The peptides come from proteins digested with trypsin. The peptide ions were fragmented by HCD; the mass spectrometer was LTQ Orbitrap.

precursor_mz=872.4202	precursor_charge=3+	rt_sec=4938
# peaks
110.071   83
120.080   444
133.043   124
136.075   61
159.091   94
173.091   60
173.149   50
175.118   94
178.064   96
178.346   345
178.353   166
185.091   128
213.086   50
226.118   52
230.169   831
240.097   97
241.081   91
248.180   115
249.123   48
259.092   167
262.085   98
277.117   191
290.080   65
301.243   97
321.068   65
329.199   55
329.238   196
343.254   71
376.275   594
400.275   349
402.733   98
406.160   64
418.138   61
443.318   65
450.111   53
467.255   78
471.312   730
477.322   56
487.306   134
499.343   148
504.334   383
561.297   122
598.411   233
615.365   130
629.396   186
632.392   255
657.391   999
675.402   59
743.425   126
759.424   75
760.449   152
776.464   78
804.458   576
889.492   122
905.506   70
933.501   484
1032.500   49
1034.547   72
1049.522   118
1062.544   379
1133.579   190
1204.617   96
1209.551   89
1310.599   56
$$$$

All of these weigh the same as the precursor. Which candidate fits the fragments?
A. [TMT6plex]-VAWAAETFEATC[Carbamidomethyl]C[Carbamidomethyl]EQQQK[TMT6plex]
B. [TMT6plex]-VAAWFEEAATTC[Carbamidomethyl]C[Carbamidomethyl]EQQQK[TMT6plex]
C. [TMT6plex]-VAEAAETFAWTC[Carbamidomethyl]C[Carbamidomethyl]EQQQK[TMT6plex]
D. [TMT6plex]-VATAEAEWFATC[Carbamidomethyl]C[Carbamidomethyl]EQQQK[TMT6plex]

Candidate B: [TMT6plex]-VAAWFEEAATTC[Carbamidomethyl]C[Carbamidomethyl]EQQQK[TMT6plex]. Matching the b and y ions to the spectrum gives 11 for A, 17 for B, 10 for C and 10 for D.

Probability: 99%
Identified fragments:
376.28,y1
504.33,y2
632.39,y3
760.45,y4
889.49,y5
1049.52,y6
1209.55,y7
1310.60,y8
329.24,b1
400.28,b2
471.31,b3
657.39,b4
804.46,b5
933.50,b6
1062.54,b7
1133.58,b8
1204.62,b9
487.31,y2-17
615.37,y3-17
743.43,y4-17
1032.50,y6-17
301.24,a1
443.32,a3
629.40,a4
776.46,a5
905.51,a6
1034.55,a7
173.09,int. AT
241.08,int. EE-18
249.12,int. FE-28
259.09,int. EE
262.09,int. TC[Carbamidomethyl]
277.12,int. FE
290.08,int. C[Carbamidomethyl]E
321.07,int. C[Carbamidomethyl]C[Carbamidomethyl]
406.16,int. FEE
418.14,int. C[Carbamidomethyl]EQ
450.11,int. C[Carbamidomethyl]C[Carbamidomethyl]E
120.08,imm. F
133.04,imm. C(cam)
159.09,imm. W
230.17,whole tag